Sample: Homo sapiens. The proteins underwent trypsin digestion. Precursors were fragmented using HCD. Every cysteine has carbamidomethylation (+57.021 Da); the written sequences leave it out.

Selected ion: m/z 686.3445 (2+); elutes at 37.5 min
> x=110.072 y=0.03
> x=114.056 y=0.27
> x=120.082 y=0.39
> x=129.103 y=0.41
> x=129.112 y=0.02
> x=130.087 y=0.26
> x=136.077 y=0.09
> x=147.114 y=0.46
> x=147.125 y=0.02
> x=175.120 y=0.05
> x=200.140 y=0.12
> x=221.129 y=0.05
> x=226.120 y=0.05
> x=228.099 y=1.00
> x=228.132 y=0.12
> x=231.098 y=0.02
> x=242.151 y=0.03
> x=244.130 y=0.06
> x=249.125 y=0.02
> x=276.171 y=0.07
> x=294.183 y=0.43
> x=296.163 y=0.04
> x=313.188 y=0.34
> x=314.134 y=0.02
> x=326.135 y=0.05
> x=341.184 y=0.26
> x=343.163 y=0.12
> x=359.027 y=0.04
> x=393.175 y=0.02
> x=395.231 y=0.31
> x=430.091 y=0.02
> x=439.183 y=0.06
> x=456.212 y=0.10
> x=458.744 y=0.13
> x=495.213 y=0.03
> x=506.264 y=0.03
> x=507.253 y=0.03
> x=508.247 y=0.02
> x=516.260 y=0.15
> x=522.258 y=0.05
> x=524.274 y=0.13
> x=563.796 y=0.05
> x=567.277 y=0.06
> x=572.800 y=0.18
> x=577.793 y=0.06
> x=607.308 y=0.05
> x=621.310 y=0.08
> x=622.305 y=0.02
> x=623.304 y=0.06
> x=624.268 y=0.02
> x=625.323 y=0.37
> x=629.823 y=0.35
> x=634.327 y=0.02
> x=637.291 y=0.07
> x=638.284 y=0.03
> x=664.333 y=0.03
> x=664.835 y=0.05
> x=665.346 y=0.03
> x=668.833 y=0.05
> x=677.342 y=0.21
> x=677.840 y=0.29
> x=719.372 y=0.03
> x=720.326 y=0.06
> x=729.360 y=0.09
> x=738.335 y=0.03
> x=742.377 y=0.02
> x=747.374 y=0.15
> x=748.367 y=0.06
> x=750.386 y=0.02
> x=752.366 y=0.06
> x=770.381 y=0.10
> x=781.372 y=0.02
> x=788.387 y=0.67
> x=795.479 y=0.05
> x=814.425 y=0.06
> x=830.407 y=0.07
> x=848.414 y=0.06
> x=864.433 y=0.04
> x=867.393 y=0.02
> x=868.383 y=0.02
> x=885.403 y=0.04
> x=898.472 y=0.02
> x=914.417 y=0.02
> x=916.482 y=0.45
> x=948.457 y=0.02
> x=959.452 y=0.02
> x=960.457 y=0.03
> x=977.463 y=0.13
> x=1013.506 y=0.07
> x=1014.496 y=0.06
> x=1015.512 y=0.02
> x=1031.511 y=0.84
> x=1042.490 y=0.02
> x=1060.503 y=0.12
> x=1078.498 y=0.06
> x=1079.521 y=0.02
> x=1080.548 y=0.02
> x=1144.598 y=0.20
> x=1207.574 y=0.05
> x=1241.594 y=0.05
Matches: {"[+42.0106]-ANLDKYTETFK": "99%"}
Mods: acetylation on the N-terminus | Elemental formula: C62H94N14O21 | Theoretical neutral mass: 1370.6718 Da | Precursor error: +1.9 ppm | Protein match: Putative P2Y purinoceptor 10 (P2RY10, O00398) | Location: 2-12 | Organism: Homo sapiens | Neutral mass: 1370.674 Da
Ion assignments: 228.099 = b2, 1031.511 = y8, 788.387 = y6, 147.114 = y1, 916.482 = y7, 294.183 = y2, 129.103 = y1-H2O, 120.082 = imm(F), 625.323 = y5, 629.823 = y10++, 313.188 = a3, 395.231 = y3, 677.840 = precursor-NH3++, 114.056 = b1, 130.087 = y1-NH3, 341.184 = b3, 677.342 = precursor-H2O++, 1144.598 = y9, 572.800 = y9++, 516.260 = y8++, 747.374 = b6, 458.744 = y7++, 977.463 = b8, 524.274 = y4, 343.163 = int(NLD), 1060.503 = b9-H2O, 770.381 = y6-H2O, 456.212 = b4, 136.077 = imm(Y), 729.360 = b6-H2O, 621.310 = y10-NH3++, 1013.506 = y8-H2O, 830.407 = b7-H2O, 276.171 = y2-H2O, 848.414 = b7, 439.183 = b4-NH3, 244.130 = int(DK), 567.277 = b5-NH3, 522.258 = int(KYTE), 221.129 = int(TF-CO), 607.308 = y5-H2O, 563.796 = y9-H2O++, 1207.574 = b10-H2O, 506.264 = y4-H2O, 960.457 = b8-H2O 13C, 719.372 = a6, 507.253 = y4-NH3, 495.213 = int(YTET), 959.452 = b8-H2O, 249.125 = int(TF), 508.247 = int(DKYT), 898.472 = y7-H2O, 231.098 = int(TE)